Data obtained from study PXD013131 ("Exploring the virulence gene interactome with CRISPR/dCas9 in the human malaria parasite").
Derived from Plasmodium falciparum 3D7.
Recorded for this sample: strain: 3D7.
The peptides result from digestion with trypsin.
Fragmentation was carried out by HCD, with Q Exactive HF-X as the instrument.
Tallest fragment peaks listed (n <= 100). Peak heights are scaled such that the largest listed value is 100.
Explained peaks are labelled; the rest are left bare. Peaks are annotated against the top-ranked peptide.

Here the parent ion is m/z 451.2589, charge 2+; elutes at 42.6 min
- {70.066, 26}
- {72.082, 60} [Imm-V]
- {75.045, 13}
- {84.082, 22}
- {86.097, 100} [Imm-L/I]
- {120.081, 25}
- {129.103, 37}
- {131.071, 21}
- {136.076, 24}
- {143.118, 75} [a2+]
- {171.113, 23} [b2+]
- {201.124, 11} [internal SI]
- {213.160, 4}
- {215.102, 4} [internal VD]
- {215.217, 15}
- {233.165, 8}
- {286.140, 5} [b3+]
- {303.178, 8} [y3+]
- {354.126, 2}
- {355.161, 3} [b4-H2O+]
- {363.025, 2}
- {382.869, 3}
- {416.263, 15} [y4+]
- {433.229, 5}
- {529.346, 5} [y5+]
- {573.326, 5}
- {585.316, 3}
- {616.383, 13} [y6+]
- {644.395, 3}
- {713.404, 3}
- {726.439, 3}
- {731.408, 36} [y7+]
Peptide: AVDSILGAR
Probability correct: 0.99
Elemental formula: C38H68N12O13
Monoisotopic mass: 900.5029 Da
Share of listed intensity explained: 62%
From protein: CHCH domain-containing protein (PF3D7_1234900, Q8I573)
Protein positions: 77-85
Organism: Plasmodium falciparum